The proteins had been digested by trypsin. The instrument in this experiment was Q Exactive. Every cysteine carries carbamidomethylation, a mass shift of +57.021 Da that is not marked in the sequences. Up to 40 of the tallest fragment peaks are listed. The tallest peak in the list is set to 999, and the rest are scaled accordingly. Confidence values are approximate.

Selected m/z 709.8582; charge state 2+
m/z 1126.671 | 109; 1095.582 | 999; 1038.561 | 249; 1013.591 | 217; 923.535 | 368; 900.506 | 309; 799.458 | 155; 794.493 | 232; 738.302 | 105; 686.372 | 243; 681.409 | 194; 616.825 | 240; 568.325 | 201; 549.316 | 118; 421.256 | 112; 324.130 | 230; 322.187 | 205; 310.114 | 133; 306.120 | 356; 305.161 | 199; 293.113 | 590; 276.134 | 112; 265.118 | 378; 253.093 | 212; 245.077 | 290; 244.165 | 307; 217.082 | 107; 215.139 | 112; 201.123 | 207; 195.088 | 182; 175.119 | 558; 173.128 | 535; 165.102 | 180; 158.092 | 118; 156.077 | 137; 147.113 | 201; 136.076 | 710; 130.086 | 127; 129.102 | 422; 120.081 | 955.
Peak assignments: 175.119 y1 +R; 322.187 y2 +F; 421.256 y3 +V; 568.325 y4 +F; 681.409 y5 +L; 794.493 y6 +L; 923.535 y7 +E; 1038.561 y8 +D; 1095.582 y9 +G; 616.825 y10++ +H; 324.130 b3 +ADH; 738.302 b7; 158.092 y1-NH3; 305.161 y2-NH3; 306.120 b3-H2O; 195.088 HG internal; 217.082 DE-CO internal; 245.077 DE internal; 253.093 DH internal; 310.114 DHG internal; 120.081 F immonium
Proposed peptides: {"ADHGDELLFVFR": 0.99}
Error: +2.0 ppm; Bonds covered: 10 of 11; Precursor neutral mass: 1417.702 Da
Likely also present: YEILTIHNLFR, charge 2, m/z 709.89; its peaks: 293.113 b2; 549.316 y4; 686.372 y5; 799.458 y6; 900.506 y7; 1013.591 y8; 1126.671 y9